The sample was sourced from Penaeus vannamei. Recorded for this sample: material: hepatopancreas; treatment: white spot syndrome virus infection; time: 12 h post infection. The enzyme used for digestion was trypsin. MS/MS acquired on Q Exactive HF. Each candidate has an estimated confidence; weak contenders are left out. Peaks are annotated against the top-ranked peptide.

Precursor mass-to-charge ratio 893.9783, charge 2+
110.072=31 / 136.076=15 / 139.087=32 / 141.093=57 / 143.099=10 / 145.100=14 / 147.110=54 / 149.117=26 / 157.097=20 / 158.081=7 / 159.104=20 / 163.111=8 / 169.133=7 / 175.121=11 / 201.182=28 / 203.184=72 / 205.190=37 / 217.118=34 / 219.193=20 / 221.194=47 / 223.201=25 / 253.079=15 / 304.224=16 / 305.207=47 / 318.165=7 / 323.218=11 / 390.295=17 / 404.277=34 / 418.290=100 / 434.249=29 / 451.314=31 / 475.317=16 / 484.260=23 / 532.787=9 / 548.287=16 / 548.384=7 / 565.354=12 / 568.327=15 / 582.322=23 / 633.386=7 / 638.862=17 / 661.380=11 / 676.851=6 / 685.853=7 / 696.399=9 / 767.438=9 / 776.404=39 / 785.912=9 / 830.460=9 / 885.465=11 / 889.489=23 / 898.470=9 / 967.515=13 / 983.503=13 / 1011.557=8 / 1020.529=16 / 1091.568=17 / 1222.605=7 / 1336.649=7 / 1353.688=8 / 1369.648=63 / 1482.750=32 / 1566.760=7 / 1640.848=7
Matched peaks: y1 +K(+304.21) 451.314, y2 +N 565.354, y3 +M 696.399, y4 +A 767.438, y5 +M 898.470, y6 +L 1011.557, b1 +(+304.21)-E 434.249, b2 +N 548.287, b3 +L 661.380, b4 +D 776.404, b5 +L 889.489, b6 +M 1020.529, b7 +A 1091.568, b8 +M 1222.605, b9 +N 1336.649, a3 633.386, parent-NH3(2+) 885.465
Best hit: (+304.21)-ENLDLMAMNK(+304.21)
ID confidence: fairly high
Alternative assignments: nothing close
Mods: an iTRAQ 8-plex tag on the N-terminus and an iTRAQ 8-plex tag on K10; Chemical formula: C62[13C]14H131N19[15N]2O23S2; Monoisotopic mass: 1785.9579 Da; Mass error: -8.8 ppm; Residues whose order the peaks leave open: none